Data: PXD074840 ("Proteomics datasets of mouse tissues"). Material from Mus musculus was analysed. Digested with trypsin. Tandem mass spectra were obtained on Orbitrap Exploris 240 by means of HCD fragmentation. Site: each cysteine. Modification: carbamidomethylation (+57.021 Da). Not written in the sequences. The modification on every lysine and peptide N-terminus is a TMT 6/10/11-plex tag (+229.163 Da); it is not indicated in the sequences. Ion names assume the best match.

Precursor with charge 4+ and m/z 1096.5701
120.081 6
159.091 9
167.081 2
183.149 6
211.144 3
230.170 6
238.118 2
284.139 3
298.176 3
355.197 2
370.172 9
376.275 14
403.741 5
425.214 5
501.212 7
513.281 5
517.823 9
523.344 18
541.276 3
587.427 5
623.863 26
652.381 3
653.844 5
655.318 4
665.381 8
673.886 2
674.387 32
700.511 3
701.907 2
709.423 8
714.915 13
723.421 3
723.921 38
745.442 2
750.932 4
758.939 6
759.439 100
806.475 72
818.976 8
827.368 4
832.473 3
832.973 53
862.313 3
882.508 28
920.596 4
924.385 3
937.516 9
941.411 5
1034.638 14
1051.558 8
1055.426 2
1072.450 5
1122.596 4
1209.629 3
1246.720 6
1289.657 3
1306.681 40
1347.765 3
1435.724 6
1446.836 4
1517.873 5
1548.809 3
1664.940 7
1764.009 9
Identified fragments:
y1 +K 376.275
y2 +F 523.344
y3 +W 709.423
y4 +P 806.475
y4^2 403.741
y5 +M 937.516
y6 +N 1051.558
y7 +A 1122.596
y8 +S 1209.629
y9 +P 1306.681
y9^2 653.844
y10 +E 1435.724
y11 +L 1548.809
b1 +K 587.427
b2 +I 700.511
b4 +GY 920.596
b5 +N 1034.638
b5^2 517.823
b7 +PD 1246.720
b7^2 623.863
b8 +T 1347.765
b8^2 674.387
b9 +V 1446.836
b9^2 723.921
b10 +A 1517.873
b10^2 759.439
b11 +F 1664.940
b11^2 832.973
b12 +V 1764.009
b12^2 882.508
y9-NH3 1289.657
b8-H2O^2 665.381
b9-H2O^2 714.915
b10-NH3^2 750.932
int. PI-CO 183.149
int. PI 211.144
int. PW 284.139
int. PIS 298.176
int. PISG 355.197
int. PSAN 370.172
int. PSANM 501.212
int. PISGW 541.276
int. PISGWN 655.318
imm. F 120.081
imm. W 159.091
whole tag 230.170
Peptide: KIGYNPDTVAFVPISGWNGDNMLEPSANMPWFK
Conf.: high, 99%
Competing matches: -
Precursor error: +0.8 ppm
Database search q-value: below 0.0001
Precursor neutral mass: 4382.251 Da
Stretches of unproven order: G3-Y4, P6-D7, P13-M22